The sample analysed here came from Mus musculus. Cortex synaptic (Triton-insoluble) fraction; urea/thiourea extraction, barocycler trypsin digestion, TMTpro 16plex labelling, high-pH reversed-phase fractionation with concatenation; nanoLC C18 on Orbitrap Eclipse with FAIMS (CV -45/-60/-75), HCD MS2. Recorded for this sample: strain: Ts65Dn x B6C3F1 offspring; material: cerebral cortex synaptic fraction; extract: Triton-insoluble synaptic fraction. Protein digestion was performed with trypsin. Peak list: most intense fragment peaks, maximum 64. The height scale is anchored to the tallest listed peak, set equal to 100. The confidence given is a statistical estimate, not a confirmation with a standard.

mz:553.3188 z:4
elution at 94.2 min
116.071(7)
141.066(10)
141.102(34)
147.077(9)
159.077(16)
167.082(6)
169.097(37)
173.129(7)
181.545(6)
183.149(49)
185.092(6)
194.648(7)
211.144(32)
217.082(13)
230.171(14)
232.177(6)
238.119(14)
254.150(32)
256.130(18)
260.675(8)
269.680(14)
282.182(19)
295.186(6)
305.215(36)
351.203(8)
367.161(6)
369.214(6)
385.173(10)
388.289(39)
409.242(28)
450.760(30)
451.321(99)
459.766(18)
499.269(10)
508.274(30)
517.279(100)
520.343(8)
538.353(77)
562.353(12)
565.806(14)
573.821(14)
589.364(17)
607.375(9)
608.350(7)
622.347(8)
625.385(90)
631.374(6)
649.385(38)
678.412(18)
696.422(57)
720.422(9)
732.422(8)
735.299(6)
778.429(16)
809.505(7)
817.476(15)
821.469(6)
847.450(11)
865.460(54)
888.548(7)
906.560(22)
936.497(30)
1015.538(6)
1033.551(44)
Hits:
#1 ASLPASEK[TMTpro]TDPLASSK[TMTpro]	98%
Modified residues: a TMTpro tag on K8 and a TMTpro tag on K16
Calculated monoisotopic mass: 2209.2451 Da
Mass error: +0.4 ppm
Share of listed intensity explained: 48%
Cleavages seen: 8 of 15
Protein match: G protein-regulated inducer of neurite outgrowth 1 (Gprin1, Q3UNH4)
Protein's organism: Mus musculus
Observed mass: 2209.246 Da
What each peak is: 141.066 b2-H2O, 159.077 b2, 238.119 PAS-H2O internal, 254.150 b3-H2O, 256.130 PAS internal, 260.675 y2-H2O 2+, 269.680 y2 2+, 282.182 LPA internal, 305.215 intact tag, 351.203 b4-H2O, 369.214 b4, 385.173 PASE internal, 451.321 y1, 520.343 y2-H2O, 538.353 y2, 607.375 y3-H2O, 625.385 y3, 631.374 SEK[TMTpro]-H2O internal, 649.385 SEK[TMTpro] internal, 678.412 y4-H2O, 696.422 y4, 720.422 ASEK[TMTpro] internal, 778.429 EK[TMTpro]TD internal, 809.505 y5, 817.476 PASEK[TMTpro] internal, 888.548 y6-H2O, 906.560 y6